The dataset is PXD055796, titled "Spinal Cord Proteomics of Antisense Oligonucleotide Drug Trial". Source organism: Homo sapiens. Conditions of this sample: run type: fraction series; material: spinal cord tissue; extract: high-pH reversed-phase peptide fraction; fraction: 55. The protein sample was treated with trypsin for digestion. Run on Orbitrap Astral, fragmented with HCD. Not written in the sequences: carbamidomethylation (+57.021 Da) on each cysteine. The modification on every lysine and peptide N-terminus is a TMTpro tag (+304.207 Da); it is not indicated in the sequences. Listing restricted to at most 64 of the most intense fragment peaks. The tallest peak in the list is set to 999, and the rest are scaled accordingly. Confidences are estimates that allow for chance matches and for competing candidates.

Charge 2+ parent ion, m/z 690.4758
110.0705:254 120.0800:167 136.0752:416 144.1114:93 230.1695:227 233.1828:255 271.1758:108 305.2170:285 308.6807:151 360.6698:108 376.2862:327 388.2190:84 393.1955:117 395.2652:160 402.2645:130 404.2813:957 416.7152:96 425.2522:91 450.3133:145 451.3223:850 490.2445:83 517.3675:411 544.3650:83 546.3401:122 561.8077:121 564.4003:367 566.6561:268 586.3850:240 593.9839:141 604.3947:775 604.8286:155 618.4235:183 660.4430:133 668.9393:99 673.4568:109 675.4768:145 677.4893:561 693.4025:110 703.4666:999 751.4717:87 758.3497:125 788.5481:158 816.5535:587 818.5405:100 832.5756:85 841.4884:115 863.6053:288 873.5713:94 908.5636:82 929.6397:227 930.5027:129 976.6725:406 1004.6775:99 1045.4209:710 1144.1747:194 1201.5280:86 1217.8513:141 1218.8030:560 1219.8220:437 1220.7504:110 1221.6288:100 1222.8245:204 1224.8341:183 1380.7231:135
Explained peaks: 451.3223 y(1), 564.4003 y(2), 677.4893 y(3), 863.6053 y(5), 976.6725 y(6), 404.2813 b(1), 517.3675 b(2), 604.3947 b(3), 703.4666 b(4), 816.5535 b(5), 929.6397 b(6), 586.3850 b(3)-H2O, 376.2862 a(1), 675.4768 a(4), 305.2170 whole tag
Peptide call: VLSVLIK (80%); else VLSVIIK (10%)
The sequence fits with Ile and with Leu.
Neutral mass: 1378.937 Da